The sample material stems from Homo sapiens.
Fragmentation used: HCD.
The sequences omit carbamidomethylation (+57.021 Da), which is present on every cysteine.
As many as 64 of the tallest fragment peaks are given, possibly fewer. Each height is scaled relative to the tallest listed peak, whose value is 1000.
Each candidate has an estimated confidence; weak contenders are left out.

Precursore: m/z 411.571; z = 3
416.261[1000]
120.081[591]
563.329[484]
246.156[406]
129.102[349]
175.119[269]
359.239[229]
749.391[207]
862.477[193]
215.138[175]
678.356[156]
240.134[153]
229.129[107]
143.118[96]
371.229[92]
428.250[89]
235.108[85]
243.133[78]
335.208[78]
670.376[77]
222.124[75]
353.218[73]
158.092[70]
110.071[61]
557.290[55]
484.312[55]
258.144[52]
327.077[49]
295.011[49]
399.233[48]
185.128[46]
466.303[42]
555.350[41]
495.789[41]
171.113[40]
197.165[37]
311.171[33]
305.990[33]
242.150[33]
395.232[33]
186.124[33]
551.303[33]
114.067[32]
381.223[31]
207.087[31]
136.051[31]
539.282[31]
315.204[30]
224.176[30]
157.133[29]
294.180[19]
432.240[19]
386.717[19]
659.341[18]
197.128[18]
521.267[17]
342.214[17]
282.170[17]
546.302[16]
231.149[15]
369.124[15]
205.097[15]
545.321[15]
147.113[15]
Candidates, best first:
- (ac)-TVKLADFGLAR | 99%
Formula: C56H93N15O16 | Calculated mass: 1231.6925 Da | Protein: Cyclin-dependent kinase 4 (CDK4, P11802) | Residues: 153-163 | Protein's organism: Homo sapiens | Order not shown by the fragments: none
Fragment ions: 120.081 imm(F) | 143.118 internal-GL-CO | 157.133 internal-LA-CO | 158.092 y1-NH3 | 171.113 internal-GL | 175.119 y1 | 185.128 internal-LA | 205.097 internal-FG | 215.138 a2 | 229.129 y2-NH3 | 242.150 internal-GLA | 243.133 b2 | 246.156 y2 | 282.170 y5++ | 342.214 y3-NH3 | 353.218 b3-H2O | 359.239 y3 | 371.229 b3 | 399.233 y4-NH3 | 416.261 y4 | 428.250 internal-KLAD | 466.303 b4-H2O | 484.312 b4 | 495.789 y9++ | 545.321 y10++ | 546.302 y5-NH3 | 555.350 b5 | 563.329 y5 | 670.376 b6 | 678.356 y6 | 749.391 y7 | 862.477 y8